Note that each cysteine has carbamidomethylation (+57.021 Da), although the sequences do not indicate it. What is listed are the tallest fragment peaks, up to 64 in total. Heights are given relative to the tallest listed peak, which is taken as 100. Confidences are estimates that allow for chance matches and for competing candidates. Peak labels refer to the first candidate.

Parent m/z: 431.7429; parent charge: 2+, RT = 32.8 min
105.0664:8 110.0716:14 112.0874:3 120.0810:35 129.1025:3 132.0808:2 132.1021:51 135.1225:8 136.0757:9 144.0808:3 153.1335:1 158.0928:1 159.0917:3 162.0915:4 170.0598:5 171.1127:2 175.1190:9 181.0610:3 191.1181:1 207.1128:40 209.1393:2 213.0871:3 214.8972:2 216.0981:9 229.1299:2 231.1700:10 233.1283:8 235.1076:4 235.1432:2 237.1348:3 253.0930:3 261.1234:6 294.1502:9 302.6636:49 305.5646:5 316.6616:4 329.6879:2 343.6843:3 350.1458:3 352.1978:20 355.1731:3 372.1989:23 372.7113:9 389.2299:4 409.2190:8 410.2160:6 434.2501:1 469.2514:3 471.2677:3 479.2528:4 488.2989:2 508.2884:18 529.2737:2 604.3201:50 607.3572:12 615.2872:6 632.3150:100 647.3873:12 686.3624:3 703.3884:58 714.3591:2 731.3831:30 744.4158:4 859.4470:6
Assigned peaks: 112.09 is imm(R-NH3), 132.10 is y1, 136.08 is imm(Y), 216.10 is b2, 231.17 is y2, 316.66 is b5²⁺, 355.17 is b3-NH3, 372.20 is b3, 469.25 is b4, 604.32 is a5, 615.29 is b5-NH3, 632.32 is b5, 647.39 is y5, 703.39 is a6, 714.36 is b6-NH3, 731.38 is b6
Putative peptide: SQRPYVL
Reliability: strong
Calculated mass: 861.4709 Da
Error: +0.5 ppm
Cleavages seen: 5 of 6
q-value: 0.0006
Source protein: Collagen alpha-3(VI) chain (Col6a3, E9PWQ3)
Specificity: one end was not made by the enzyme
Order taken from the database: S1-Q2

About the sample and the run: Sample origin: Mus musculus. Sample conditions: treatment: pulsed SILAC heavy lysine diet. Digest: trypsin. Peptide fragmentation: HCD.